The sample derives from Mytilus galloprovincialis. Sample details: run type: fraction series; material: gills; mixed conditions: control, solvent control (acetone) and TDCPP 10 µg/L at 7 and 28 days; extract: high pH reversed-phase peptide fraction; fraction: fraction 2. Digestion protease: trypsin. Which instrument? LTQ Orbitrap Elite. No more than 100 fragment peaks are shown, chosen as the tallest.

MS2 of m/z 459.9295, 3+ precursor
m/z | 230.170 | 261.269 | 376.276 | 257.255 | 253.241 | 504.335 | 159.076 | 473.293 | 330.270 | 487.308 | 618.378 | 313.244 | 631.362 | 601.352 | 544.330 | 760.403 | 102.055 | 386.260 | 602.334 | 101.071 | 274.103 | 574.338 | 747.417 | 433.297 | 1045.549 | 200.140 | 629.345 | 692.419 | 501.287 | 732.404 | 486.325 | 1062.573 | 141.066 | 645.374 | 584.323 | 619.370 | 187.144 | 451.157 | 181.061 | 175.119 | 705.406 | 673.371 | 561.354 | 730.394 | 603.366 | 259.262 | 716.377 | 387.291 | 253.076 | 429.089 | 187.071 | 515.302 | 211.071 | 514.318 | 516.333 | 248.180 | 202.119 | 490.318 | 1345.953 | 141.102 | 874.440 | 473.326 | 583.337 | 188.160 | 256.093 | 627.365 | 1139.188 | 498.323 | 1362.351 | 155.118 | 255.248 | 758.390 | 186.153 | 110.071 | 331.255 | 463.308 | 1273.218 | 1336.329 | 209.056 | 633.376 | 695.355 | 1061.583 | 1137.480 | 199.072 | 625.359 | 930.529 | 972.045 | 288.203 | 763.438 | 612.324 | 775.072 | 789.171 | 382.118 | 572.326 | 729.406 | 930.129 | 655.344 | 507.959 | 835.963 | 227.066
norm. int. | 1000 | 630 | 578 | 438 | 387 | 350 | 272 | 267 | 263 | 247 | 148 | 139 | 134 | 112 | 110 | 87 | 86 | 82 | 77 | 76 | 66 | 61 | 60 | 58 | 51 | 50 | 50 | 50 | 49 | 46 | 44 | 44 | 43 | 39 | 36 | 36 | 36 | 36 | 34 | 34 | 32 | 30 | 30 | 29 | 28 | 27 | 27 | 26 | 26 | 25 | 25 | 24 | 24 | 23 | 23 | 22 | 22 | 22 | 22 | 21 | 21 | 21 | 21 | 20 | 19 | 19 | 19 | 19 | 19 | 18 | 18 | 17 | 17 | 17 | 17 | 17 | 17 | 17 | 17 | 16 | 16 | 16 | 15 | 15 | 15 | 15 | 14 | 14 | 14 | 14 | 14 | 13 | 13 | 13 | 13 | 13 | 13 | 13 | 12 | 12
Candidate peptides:
#1 SADK[TMT6plex]ENQK[TMT6plex]	firm
Mods: a TMT 6/10/11-plex tag on K4 and a TMT 6/10/11-plex tag on K8
Formula: C52[13C]8H102N14[15N]2O20
Monoisotopic mass: 1376.7665 Da
Precursor mass error: +0.1 ppm
Intensity explained: 49%
Backbone bonds with an ion: 6 of 7
Protein's organism: Mytilus galloprovincialis
Annotated peaks: whole tag = 230.170 | y1 = 376.276 | y2 = 504.335 | b2 = 159.076 | y2-17 = 487.308 | y3 = 618.378 | b4 = 631.362 | y3-17 = 601.352 | y5-17(2+) = 544.330 | b5 = 760.403 | imm E = 102.055 | internal-DK[TMT6plex]E = 602.334 | imm Q = 101.071 | b3 = 274.103 | y4 = 747.417 | a5 = 732.404 | y2-18 = 486.325 | b2-18 = 141.066 | internal-DK[TMT6plex]E-18 = 584.323 | internal-ADK[TMT6plex]E = 673.371 | y4-17 = 730.394 | a4 = 603.366 | internal-DK[TMT6plex]EN = 716.377 | b6 = 874.440 | b3-18 = 256.093 | y4-18 = 729.406